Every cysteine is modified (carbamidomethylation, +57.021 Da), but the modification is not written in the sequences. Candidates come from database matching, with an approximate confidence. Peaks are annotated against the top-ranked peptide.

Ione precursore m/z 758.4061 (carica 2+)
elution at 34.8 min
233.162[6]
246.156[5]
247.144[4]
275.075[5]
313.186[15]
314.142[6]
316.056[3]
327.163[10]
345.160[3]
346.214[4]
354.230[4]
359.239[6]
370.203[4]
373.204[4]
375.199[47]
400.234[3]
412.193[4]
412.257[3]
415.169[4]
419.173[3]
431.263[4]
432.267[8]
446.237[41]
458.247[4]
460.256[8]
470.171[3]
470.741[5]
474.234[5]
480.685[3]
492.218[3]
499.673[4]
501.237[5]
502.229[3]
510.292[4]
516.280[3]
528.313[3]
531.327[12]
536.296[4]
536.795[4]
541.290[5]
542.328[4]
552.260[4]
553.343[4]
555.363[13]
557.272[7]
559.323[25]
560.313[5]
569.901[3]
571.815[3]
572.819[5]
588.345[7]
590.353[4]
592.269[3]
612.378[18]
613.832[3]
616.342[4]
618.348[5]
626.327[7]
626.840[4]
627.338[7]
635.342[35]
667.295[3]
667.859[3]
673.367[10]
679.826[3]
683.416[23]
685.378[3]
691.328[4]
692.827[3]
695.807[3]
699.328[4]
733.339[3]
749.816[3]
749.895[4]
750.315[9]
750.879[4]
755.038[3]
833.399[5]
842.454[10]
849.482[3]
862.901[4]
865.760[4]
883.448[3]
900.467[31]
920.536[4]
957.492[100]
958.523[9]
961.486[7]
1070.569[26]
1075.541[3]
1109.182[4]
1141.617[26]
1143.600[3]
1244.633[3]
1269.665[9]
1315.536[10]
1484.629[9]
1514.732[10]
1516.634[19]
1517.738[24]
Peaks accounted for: 957.49 = y(10), 375.20 = b(3), 446.24 = b(4), 635.34 = y(13)++, 900.47 = y(9), 1070.57 = y(11), 1141.62 = y(12), 559.32 = b(5), 683.42 = y(7), 612.38 = y(6), 313.19 = QAL internal, 555.36 = y(5), 531.33 = a(5), 673.37 = b(7), 1269.67 = y(13), 588.35 = a(6), 359.24 = y(3), 246.16 = y(2), 833.40 = b(8), 470.74 = y(10)-NH3++, 616.34 = b(6), 749.90 = precursor-NH3++, 247.14 = b(2), 412.26 = VQAL internal, 883.45 = y(9)-NH3
Peptide matches:
1. FVQALGGCAGPVIAR - near certain, 99%
Formula: C67H110N20O18S
Theoretical neutral mass: 1514.8028 Da
Intensity explained: 56%
Cleavages seen: 11 of 14
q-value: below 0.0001
Protein match: Bcr/CflA family efflux transporter (CCNA_01288, A0A0H3C6Z2)
Precursor neutral mass: 1514.798 Da

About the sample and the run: This one is from Caulobacter vibrioides NA1000. Digestion was done with trypsin. Acquisition was done on timsTOF Pro.